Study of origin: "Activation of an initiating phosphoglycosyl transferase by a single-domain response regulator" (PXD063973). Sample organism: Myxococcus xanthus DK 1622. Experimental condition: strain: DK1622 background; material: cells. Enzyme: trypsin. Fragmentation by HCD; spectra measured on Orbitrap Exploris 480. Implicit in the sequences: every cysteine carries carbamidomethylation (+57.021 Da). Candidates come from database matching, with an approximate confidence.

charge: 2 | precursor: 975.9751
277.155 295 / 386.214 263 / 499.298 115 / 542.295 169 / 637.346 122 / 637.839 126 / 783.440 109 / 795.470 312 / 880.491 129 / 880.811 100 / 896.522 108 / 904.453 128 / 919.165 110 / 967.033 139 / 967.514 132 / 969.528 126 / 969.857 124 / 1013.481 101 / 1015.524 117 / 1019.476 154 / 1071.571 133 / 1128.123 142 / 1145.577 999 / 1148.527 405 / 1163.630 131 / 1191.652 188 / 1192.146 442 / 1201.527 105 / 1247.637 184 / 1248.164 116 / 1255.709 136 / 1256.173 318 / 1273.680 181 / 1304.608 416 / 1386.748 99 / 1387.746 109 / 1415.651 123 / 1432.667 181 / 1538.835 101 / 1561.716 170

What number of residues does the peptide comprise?
17 residues long.

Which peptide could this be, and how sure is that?
YLLEQGVEDFEELGPGR
How sure: 99%
Not ruled out: -

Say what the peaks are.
{"277.155": "b2", "386.214": "y4", "499.298": "y5", "904.453": "y8", "1019.476": "y9", "1148.527": "y10", "1304.608": "y12", "1415.651": "y13-17", "1432.667": "y13", "1561.716": "y14"}

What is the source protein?
[acyl-carrier-protein] S-malonyltransferase (fabD, Q1D5F1), residues 614 to 630.

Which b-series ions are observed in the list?
b2.

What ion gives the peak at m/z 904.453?
The signal at m/z 904.453 is annotated y8: the last 8 residues (FEELGPGR), charge 1+.

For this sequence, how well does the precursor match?
Compared with the calculated m/z (975.9758), the error amounts to -0.7 ppm.